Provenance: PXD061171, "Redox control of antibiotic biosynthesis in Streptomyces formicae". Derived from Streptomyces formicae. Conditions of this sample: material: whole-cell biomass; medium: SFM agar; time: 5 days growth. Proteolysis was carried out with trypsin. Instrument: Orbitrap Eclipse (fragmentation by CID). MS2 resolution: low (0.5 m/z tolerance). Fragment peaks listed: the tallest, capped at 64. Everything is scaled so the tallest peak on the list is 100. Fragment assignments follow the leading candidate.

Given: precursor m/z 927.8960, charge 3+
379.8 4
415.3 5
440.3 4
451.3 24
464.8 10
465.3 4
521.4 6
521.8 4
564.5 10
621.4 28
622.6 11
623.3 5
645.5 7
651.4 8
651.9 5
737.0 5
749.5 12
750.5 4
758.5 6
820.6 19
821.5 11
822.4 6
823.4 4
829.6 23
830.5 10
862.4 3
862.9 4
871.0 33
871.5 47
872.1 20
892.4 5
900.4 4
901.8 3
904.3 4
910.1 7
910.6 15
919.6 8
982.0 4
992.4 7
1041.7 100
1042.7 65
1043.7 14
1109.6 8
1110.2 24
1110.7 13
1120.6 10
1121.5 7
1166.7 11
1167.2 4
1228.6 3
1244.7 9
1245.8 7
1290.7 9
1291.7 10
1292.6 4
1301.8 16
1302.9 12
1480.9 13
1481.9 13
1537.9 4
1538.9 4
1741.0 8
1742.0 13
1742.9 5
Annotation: y1 (451.3) | y2 (564.5) | y3 (621.4) | y4 (749.5) | y5 (820.6) | y6 (919.6) | y9 (1244.7) | y10 (1301.8) | y10^2 (651.4) | y15 (1741.0) | y15^2 (871.0) | b3 (645.5) | b4 (758.5) | b5 (829.6) | b7 (1041.7) | b12 (1480.9) | b13 (1537.9) | b20^2 (1109.6) | b6-H2O (910.6) | a8 (1110.7) | y3 iso1 (622.6) | y4 iso1 (750.5) | y5 iso1 (821.5) | b5 iso1 (830.5) | b7 iso1 (1042.7) | y9 iso1 (1245.8) | y10 iso1 (1302.9) | b12 iso1 (1481.9) | b13 iso1 (1538.9)
Top candidate: [TMTpro]-ILNLAVIPGDGIGPEVVAQGLK[TMTpro]
P(correct): 0.99
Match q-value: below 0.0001 | Order not fixed by the main ion series: I1-N3, V6-I7, P8-I12, P14-V16